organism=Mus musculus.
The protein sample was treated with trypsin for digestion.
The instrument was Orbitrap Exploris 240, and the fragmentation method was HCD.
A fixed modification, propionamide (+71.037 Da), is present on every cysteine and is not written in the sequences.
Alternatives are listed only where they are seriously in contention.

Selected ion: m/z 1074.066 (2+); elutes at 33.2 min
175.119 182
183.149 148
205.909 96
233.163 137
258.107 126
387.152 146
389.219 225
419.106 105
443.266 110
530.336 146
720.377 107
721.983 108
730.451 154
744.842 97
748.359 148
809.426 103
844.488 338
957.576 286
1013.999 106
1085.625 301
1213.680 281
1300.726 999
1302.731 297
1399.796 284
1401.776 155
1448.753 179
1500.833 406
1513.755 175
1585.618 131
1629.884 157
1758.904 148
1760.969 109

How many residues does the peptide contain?
Residues: 18.

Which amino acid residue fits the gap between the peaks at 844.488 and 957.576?
Between the peaks lies a gap of 113.088, matching leucine or isoleucine (L/I), for which the residue mass is 113.084.

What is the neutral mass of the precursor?
2146.117 Da, calculated as (m/z − 1.00728) × 2.

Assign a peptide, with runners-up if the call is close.
- FLQEETVSQQINSIELLR (very strong)

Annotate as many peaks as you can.
175.12 is y1, 233.16 is a2, 258.11 is internal QE, 387.15 is internal QEE, 389.22 is b3, 530.34 is y4, 730.45 is y6, 748.36 is b6, 844.49 is y7, 957.58 is y8, 1085.63 is y9, 1213.68 is y10, 1300.73 is y11, 1399.80 is y12, 1500.83 is y13, 1629.88 is y14, 1758.90 is y15